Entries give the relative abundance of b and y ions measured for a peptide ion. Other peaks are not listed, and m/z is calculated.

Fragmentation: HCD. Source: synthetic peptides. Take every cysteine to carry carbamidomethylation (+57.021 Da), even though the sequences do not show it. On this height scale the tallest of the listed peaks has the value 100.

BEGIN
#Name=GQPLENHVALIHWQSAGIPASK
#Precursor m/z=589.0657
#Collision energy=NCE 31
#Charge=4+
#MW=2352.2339
147.113=15.3 y1
186.087=35.5 b2
234.145=18.8 y2
402.235=47.0 y4
591.307=17.5 y11^2+
610.332=3.8 y17^3+
653.346=6.1 y18^3+
691.041=10.7 y19^3+
723.392=100.0 y20^3+
730.409=18.7 y8
739.909=18.5 y14^2+
789.444=12.2 y15^2+
857.973=4.0 y16^2+
858.468=12.7 y9
1044.547=12.1 y10
END

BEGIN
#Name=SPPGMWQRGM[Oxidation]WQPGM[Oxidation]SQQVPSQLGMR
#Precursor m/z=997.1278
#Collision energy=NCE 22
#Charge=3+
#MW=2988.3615
175.119=0.6 y1
185.092=1.2 b2
363.181=0.6 y3
476.265=0.3 y4
665.795=0.2 b11^2+
729.824=2.1 b12^2+
766.371=6.4 y14^2+
788.408=6.0 y7
830.401=0.6 y15^2+
880.379=0.6 b15^2+
887.477=1.3 y8
997.467=100.0 b9
1015.535=0.9 y9
1051.953=1.0 b18^2+
1101.488=3.3 b19^2+
1230.626=0.7 y11
1260.588=0.6 y21^2+
1403.146=2.6 y24^2+
1458.641=1.7 b12
1531.736=1.0 y14
END

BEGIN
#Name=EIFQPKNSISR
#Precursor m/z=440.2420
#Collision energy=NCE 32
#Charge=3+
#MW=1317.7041
175.119=20.4 y1
243.134=5.2 b2
262.151=26.2 y2
352.706=15.6 y6^2+
375.235=12.8 y3
401.233=100.0 y7^2+
462.267=29.7 y4
465.262=1.9 y8^2+
538.796=16.0 y9^2+
576.310=87.1 y5
595.338=1.8 y10^2+
615.314=1.1 b5
704.405=27.5 y6
801.458=80.5 y7
929.516=1.2 y8
END

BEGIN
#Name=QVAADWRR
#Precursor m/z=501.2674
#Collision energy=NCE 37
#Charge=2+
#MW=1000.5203
175.119=100.0 y1
228.134=23.4 b2
299.171=7.6 b3
316.667=8.1 y4^2+
331.220=2.7 y2
352.185=9.1 y5^2+
370.208=1.5 b4
387.704=19.0 y6^2+
414.212=4.1 b7^2+
437.238=16.9 y7^2+
485.235=3.3 b5
517.299=41.8 y3
632.326=6.3 y4
703.363=7.1 y5
774.401=24.1 y6
827.416=10.0 b7
873.469=3.9 y7
END

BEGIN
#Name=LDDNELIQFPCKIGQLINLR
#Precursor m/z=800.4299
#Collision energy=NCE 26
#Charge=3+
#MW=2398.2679
175.119=24.7 y1
229.118=28.2 b2
288.203=6.4 y2
344.145=15.8 b3
458.188=6.2 b4
515.330=8.0 y4
587.231=26.1 b5
656.382=100.0 y11^2+
700.315=24.1 b6
729.916=56.1 y12^2+
793.945=79.2 y13^2+
813.494=36.4 y7
850.487=98.6 y14^2+
907.029=75.3 y15^2+
926.578=7.1 y8
971.551=28.0 y16^2+
999.522=6.4 b17^2+
1028.572=20.9 y17^2+
1086.086=59.2 y18^2+
1143.599=33.0 y19^2+
1311.757=8.9 y11
END

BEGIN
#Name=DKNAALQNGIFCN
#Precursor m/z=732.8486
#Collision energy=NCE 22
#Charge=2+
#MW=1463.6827
133.061=16.5 y1
244.129=6.5 b2
293.091=100.0 y2
358.172=3.4 b3
429.209=12.9 b4
440.160=88.6 y3
456.730=1.2 b9^2+
500.246=31.3 b5
513.272=3.5 b10^2+
553.244=5.3 y4
586.807=6.5 b11^2+
610.265=18.0 y5
613.330=50.5 b6
666.822=27.8 b12^2+
741.389=30.4 b7
852.367=40.6 y7
855.432=12.0 b8
912.453=5.6 b9
965.451=25.2 y8
1025.537=50.7 b10
1036.488=9.1 y9
1107.525=2.1 y10
1172.606=36.3 b11
1221.568=2.5 y11
1332.636=3.0 b12
END

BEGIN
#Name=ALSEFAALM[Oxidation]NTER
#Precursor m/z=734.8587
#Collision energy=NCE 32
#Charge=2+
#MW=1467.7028
175.119=24.0 y1
185.128=68.2 b2
272.160=25.1 b3
304.162=10.2 y2
390.189=2.9 y6^2+
401.203=12.0 b4
405.209=9.6 y3
425.708=4.6 y7^2+
519.252=32.9 y4
534.761=8.0 y9^2+
548.271=4.9 b5
599.282=0.8 y10^2+
619.309=6.7 b6
666.288=51.9 y5
690.346=4.8 b7
779.372=63.7 y6
803.430=1.5 b8
850.409=100.0 y7
921.446=96.5 y8
1068.514=56.6 y9
1197.557=14.0 y10
1284.589=30.5 y11
END

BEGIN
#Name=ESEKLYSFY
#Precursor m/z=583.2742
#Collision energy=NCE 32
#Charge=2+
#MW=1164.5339
182.081=100.0 y1
217.082=3.2 b2
329.150=27.1 y2
346.124=2.0 b3
416.182=2.0 y3
474.219=3.5 b4
579.245=0.9 y4
587.304=8.2 b5
750.367=8.0 b6
837.399=14.1 b7
949.467=5.8 y7
984.467=6.1 b8
1036.499=2.5 y8
END

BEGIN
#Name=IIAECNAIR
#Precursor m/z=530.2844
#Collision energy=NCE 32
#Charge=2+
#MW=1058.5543
175.119=5.0 y1
227.175=16.8 b2
288.203=1.4 y2
298.213=2.5 b3
317.160=1.0 y5^2+
359.240=1.5 y3
381.682=0.4 y6^2+
417.200=0.9 y7^2+
427.255=0.3 b4
473.283=3.2 y4
473.742=1.0 y8^2+
633.314=14.7 y5
762.356=15.3 y6
772.366=0.2 b7
833.393=100.0 y7
946.477=9.4 y8
END

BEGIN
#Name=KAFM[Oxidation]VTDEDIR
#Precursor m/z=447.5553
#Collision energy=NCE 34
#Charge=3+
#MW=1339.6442
175.119=52.4 y1
200.139=2.8 b2
247.625=8.6 b4^2+
288.203=100.0 y2
347.208=23.2 b3
347.683=4.4 b6^2+
403.230=16.2 y3
494.243=19.4 b4
532.273=18.7 y4
593.312=10.7 b5
647.299=38.0 y5
748.347=16.2 y6
809.386=1.3 b7
847.416=2.3 y7
END

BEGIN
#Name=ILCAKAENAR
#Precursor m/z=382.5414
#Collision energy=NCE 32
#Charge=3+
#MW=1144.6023
175.119=15.2 y1
227.175=7.1 b2
246.156=5.6 y2
344.690=22.3 y6^2+
360.199=18.1 y3
380.209=16.3 y7^2+
387.206=0.7 b3
393.713=0.1 b7^2+
460.224=78.4 y8^2+
489.242=29.2 y4
516.766=22.3 y9^2+
560.279=100.0 y5
688.374=48.2 y6
759.411=40.6 y7
919.441=4.5 y8
END

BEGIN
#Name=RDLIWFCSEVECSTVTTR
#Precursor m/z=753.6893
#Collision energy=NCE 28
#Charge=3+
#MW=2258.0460
175.119=19.1 y1
276.167=11.4 y2
377.214=38.0 y3
385.219=4.0 b3
412.700=4.6 y7^2+
416.229=12.5 b6^2+
476.283=23.8 y4
496.245=6.1 b7^2+
498.303=51.2 b4
526.756=3.4 y9^2+
577.330=21.7 y5
604.282=3.3 b9^2+
664.362=45.6 y6
684.383=66.9 b5
718.337=3.8 b11^2+
824.393=81.4 y7
831.451=49.3 b6
953.436=100.0 y8
991.482=23.1 b7
1052.504=42.2 y9
1078.514=12.9 b8
1207.556=44.8 b9
1268.579=18.2 y11
1306.625=10.5 b10
1435.667=10.8 b11
END